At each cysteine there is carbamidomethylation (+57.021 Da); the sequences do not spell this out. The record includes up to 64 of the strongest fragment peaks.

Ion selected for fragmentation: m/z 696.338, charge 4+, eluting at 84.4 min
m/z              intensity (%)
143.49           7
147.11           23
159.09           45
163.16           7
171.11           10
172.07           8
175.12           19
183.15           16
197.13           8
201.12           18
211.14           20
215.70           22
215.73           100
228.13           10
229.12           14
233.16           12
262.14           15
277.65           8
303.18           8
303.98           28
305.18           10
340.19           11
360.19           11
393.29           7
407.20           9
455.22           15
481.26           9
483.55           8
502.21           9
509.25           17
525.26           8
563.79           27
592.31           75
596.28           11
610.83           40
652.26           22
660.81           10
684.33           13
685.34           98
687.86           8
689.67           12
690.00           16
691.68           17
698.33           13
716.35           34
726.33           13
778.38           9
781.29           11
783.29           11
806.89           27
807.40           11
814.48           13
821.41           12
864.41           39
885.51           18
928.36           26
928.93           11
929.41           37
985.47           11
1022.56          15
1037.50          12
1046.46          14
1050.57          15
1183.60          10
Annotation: 147.11 = y1, 262.14 = y2, 563.79 = y11(2+), 1183.60 = y12, 592.31 = y12(2+), 685.34 = y13(2+), 778.38 = y14(2+), 806.89 = y15(2+), 864.41 = y16(2+), 928.93 = y17(2+), 985.47 = y18(2+), 689.67 = y19(3+), 502.21 = b4, 716.35 = b6, 407.20 = b7(2+), 698.33 = b6-18, 1037.50 = b9-18, 340.19 = int PLE, 455.22 = int PLED, 159.09 = imm W
Likeliest peptide: DKEETLPLEDGWWGPGVRPTAGEDK
Chance of being right: 0.99
Modified residues: none; Formula: C123H184N32O42; Backbone bonds with an ion: 12 of 24; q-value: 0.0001; Species: Bos taurus

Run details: Source species: Bos taurus. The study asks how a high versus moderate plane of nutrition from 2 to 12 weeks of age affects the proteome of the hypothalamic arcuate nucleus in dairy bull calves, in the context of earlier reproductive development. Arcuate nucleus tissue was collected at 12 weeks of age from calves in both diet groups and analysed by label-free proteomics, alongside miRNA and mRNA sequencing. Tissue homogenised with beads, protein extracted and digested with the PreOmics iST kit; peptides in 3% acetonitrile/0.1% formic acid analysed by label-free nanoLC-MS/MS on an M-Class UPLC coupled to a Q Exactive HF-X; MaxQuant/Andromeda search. Sample conditions: material: hypothalamic arcuate nucleus. The proteins underwent trypsin digestion. Ion dissociation was performed by HCD.